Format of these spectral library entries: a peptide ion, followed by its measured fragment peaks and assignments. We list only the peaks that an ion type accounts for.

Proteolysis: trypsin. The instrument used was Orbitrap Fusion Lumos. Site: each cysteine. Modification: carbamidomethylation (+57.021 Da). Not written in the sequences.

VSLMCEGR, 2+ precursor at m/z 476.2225
104.05	5	imm. M
112.09	1	imm. R-NH3
133.04	3	imm. C(cam)
158.09	2	y1-NH3
159.11	22	a2
169.10	4	b2-H2O
173.13	12	internal-SL-CO
175.12	7	y1
187.11	18	b2
201.12	4	internal-SL
215.11	2	y2-NH3
217.14	9	internal-LM-CO
232.14	15	y2
245.13	4	internal-LM
282.18	15	b3-H2O
290.08	4	internal-CE
292.08	2	internal-MC
300.19	2	b3
326.63	5	y5^2
361.18	9	y3
421.12	2	internal-MCE
504.19	6	y4-NH3
521.21	65	y4
635.22	3	y5-NH3
652.25	100	y5
765.34	69	y6
834.36	7	y7-H2O
852.37	98	y7
ID confidence: near certain

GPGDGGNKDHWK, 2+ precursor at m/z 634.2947
127.09	74	a2
129.10	25	y1-H2O
147.11	26	y1
155.08	41	b2
159.09	46	imm. W
212.10	30	b3
327.13	31	b4
333.19	72	y2
468.20	21	b10^2
470.25	45	y3
585.28	21	y4
605.78	24	y11^2
781.30	28	b9-NH3
935.40	50	b10
941.45	64	y8
1113.50	100	y10
ID confidence: near certain

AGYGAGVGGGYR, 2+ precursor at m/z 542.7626
101.07	2	a2
129.07	4	b2
136.08	95	imm. Y
175.12	7	y1
186.09	2	internal-GAG
193.10	7	internal-GY-CO
221.09	13	internal-GY
278.11	11	internal-GYG
285.15	3	internal-GAGV
292.13	6	b3
321.15	9	y2-NH3
349.15	12	b4
378.18	3	y3-NH3
395.20	2	y3
435.20	2	y4-NH3
452.23	8	y4
459.20	3	b6-H2O
470.22	2	y10-NH3^2
492.22	4	y5-NH3
509.25	73	y5
558.27	2	b7-H2O
608.32	18	y6
648.31	3	y7-NH3
665.34	92	y7
736.37	40	y8
776.37	3	y9-NH3
793.39	100	y9
956.46	6	y10
1013.48	3	y11
ID confidence: near certain

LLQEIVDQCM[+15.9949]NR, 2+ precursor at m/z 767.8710
101.07	28	imm. Q
175.12	10	y1
199.18	51	a2
225.12	3	internal-EI-H2O
227.17	23	b2
230.11	12	internal-QE-CO
240.10	11	internal-QE-H2O
242.15	18	internal-LQ
243.13	4	internal-EI
258.11	46	internal-QE
289.16	6	y2
353.18	9	internal-LQE-H2O
355.23	33	b3
371.19	43	internal-LQE
436.19	7	y3
456.28	6	a4
466.27	4	b4-H2O
467.25	5	b4-NH3
484.28	44	b4
532.23	8	y4-CH4SO
569.37	5	a5
596.23	20	y4
597.36	7	b5
660.29	38	y5-CH4SO
707.26	12	y5-NH3
724.28	45	y5
775.31	59	y6-CH4SO
822.28	8	y6-NH3
839.31	90	y6
874.38	93	y7-CH4SO
921.36	5	y7-NH3
938.38	100	y7
987.47	53	y8-CH4SO
1034.44	3	y8-NH3
1051.46	50	y8
1116.51	51	y9-CH4SO
1162.50	8	y9-H2O
1180.51	44	y9
1244.57	20	y10-CH4SO
1290.55	30	y10-H2O
1291.54	11	y10-NH3
1308.57	14	y10
ID confidence: near certain

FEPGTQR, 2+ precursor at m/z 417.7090
102.05	3	imm. E
120.08	39	imm. F
127.09	1	internal-PG-CO
155.08	3	internal-PG
158.09	2	y1-NH3
175.12	10	y1
230.11	1	internal-TQ
249.12	30	a2
256.13	1	internal-PGT
277.12	6	b2
286.15	1	y2-NH3
303.17	2	y2
384.19	2	internal-PGTQ
404.23	5	y3
443.24	2	y4-H2O
444.22	2	y4-NH3
461.25	29	y4
540.29	8	y5-H2O
541.27	6	y5-NH3
558.30	100	y5
669.33	3	y6-H2O
687.34	1	y6
ID confidence: near certain

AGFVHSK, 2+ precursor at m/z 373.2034
101.07	17	a2
110.07	57	imm. H
120.08	100	imm. F
129.07	19	b2
129.10	10	y1-H2O
130.09	5	y1-NH3
147.11	6	y1
177.10	33	internal-GF-CO
197.10	2	internal-HS-CO
205.10	7	internal-GF
207.09	2	internal-HS-H2O
209.14	6	internal-VH-CO
216.13	7	y2-H2O
219.15	14	internal-FV-CO
225.10	36	internal-HS
234.14	36	y2
235.64	3	y4^2
237.13	39	internal-VH
247.14	2	internal-FV
276.13	5	b3
300.17	2	y5-H2O^2
306.16	4	internal-VHS-H2O
309.17	12	y5^2
324.17	12	internal-VHS
337.68	12	y6^2
353.19	33	y3-H2O
371.20	76	y3
384.20	15	internal-FVH
441.22	17	internal-GFVH
452.26	10	y4-H2O
470.27	41	y4
471.23	2	internal-FVHS
599.33	2	y5-H2O
617.34	17	y5
656.35	7	y6-H2O
674.36	40	y6
ID confidence: near certain